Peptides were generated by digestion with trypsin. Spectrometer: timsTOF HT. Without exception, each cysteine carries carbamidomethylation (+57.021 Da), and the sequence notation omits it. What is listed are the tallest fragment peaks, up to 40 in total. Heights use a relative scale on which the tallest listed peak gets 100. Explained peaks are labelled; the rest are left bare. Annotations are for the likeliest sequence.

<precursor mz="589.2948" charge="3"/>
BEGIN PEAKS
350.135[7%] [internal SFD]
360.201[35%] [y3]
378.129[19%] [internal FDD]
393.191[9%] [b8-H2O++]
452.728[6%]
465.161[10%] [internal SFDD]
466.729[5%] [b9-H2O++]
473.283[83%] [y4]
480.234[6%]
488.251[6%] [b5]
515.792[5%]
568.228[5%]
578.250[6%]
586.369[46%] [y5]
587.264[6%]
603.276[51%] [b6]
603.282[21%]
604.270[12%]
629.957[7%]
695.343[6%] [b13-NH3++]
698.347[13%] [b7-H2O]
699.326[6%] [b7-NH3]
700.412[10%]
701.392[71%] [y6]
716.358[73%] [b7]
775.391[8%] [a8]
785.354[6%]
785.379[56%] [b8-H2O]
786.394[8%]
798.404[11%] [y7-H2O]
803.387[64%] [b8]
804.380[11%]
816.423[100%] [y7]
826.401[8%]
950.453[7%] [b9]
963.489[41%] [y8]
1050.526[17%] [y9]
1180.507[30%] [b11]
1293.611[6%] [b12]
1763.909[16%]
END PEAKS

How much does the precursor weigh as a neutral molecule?
Take the m/z, subtract 1.00728, multiply what remains by 3, and you get 1764.863 Da.

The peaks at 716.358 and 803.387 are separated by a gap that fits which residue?
Gap: 87.029 | Match: serine (S) | Residue mass: 87.032

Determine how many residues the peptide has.
16 residues.

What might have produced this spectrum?
KNSSADLSFDDLINAR 99%

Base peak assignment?
The peak at m/z 816.423 comes from y7, that is, the last 7 residues (DDLINAR), charge 1+.

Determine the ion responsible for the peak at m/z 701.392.
That peak, m/z 701.392, is y6: the last 6 residues (DLINAR), charge 1+.